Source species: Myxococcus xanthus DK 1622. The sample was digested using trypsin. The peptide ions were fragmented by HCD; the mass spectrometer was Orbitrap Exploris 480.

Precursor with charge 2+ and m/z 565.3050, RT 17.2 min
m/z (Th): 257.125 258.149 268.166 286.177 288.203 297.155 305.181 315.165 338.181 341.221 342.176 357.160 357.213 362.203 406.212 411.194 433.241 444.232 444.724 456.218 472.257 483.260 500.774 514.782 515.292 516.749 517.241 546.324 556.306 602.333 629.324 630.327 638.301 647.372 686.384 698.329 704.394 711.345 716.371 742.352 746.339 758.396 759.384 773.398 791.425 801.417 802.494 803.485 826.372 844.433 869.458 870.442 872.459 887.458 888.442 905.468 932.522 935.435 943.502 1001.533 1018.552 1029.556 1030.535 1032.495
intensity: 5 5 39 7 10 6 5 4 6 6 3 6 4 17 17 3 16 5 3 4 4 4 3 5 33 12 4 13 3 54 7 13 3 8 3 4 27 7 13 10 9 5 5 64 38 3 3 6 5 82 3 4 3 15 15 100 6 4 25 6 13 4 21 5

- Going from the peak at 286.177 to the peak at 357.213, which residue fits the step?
  The gap amounts to 71.036; the matching residue is alanine (A) at residue mass 71.037.

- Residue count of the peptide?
  It has 11 residues.

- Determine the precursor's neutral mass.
  Take the m/z, subtract 1.00728, multiply what remains by 2, and you get 1128.595 Da.

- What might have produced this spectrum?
  VSVAGNPVC[+57.0215]VK, 0.99

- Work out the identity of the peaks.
  268.17: b3-H2O
286.18: b3
315.17: internal SVAG
342.18: internal VAGN
357.16: internal PVC[+57.0215]
357.21: b4
406.21: y3
472.26: y9²⁺
602.33: y5
716.37: y6
773.40: y7
844.43: y8
943.50: y9
1030.54: y10